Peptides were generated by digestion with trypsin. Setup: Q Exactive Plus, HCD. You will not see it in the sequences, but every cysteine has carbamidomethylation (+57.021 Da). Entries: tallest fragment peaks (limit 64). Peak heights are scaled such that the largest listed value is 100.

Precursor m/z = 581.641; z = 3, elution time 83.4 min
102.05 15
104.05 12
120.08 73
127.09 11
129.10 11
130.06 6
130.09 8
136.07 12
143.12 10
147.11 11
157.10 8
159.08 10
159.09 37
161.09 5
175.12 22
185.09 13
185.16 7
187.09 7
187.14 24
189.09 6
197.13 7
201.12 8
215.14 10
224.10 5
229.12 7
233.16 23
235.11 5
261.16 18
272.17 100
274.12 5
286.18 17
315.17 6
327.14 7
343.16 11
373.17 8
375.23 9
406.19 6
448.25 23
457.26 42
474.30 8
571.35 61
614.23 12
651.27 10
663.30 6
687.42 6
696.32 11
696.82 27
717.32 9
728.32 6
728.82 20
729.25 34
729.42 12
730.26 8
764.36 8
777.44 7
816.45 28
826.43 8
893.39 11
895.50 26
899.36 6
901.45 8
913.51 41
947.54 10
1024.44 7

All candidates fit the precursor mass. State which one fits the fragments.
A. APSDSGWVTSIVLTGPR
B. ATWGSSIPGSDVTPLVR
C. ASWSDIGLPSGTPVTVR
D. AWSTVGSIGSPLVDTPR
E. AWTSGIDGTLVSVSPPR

Option C, ASWSDIGLPSGTPVTVR.

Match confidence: confident
Marked peaks: 175.12 y1; 375.23 y3; 474.30 y4; 571.35 y5; 286.18 y5++; 729.42 y7; 816.45 y8; 913.51 y9; 457.26 y9++; 159.08 b2; 717.32 b7; 895.50 y9-H2O; 448.25 y9-H2O++; 327.14 b3-H2O; 343.16 int(PSGT); 373.17 int(SDIG); 159.09 imm W